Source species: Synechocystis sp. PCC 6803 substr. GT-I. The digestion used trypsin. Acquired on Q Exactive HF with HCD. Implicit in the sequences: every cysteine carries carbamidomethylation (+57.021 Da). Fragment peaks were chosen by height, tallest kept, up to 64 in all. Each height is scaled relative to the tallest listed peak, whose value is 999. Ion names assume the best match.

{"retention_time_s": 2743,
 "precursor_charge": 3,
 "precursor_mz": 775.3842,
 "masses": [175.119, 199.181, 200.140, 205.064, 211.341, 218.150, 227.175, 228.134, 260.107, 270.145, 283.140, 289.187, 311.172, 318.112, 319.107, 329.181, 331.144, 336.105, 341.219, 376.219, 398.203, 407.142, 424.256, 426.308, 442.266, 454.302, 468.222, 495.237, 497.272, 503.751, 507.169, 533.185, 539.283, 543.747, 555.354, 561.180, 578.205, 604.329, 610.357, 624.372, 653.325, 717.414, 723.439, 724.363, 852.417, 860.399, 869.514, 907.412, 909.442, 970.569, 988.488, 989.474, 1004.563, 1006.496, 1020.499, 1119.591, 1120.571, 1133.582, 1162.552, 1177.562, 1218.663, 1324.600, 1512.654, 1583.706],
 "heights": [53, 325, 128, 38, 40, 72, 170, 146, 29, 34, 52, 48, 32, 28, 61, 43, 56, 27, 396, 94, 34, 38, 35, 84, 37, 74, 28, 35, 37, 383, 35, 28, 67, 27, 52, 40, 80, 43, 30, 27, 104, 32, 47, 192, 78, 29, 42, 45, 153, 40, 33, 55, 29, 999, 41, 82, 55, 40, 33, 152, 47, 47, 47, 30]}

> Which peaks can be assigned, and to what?
- y2, 218.150
- y3, 289.187
- y4, 376.219
- y5, 539.283
- y5(2+), 270.145
- y6, 653.325
- y7, 724.363
- y8, 852.417
- y9, 909.442
- y10, 1006.496
- y10(2+), 503.751
- y12, 1177.562
- y13, 1324.600
- y15, 1512.654
- y16, 1583.706
- b2, 227.175
- b3, 341.219
- b4, 454.302
- b5, 555.354
- b9, 869.514
- y2-H2O, 200.140
- y10-H2O, 988.488
- y10-NH3, 989.474
- y10-NH3(2+), 495.237
- b6-H2O, 624.372
- b7-H2O, 723.439
- a2, 199.181
- a4, 426.308
- internal M(+15.99)G, 205.064
- internal IN, 228.134
- internal AGM, 260.107
- internal PGQ, 283.140
- internal NIT-H2O, 311.172
- internal M(+15.99)GN, 319.107
- internal NIT, 329.181
- internal GMM(+15.99), 336.105
- internal AGMM(+15.99), 407.142
- internal INIT, 442.266
- internal PGQAN, 468.222

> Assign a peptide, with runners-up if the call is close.
IINITSVAGMM(+15.99)GNPGQANYSAAK (probable, 95%)

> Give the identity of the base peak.
m/z 1006.496 is labelled y10, which refers to the last 10 residues (PGQANYSAAK), charge 1+.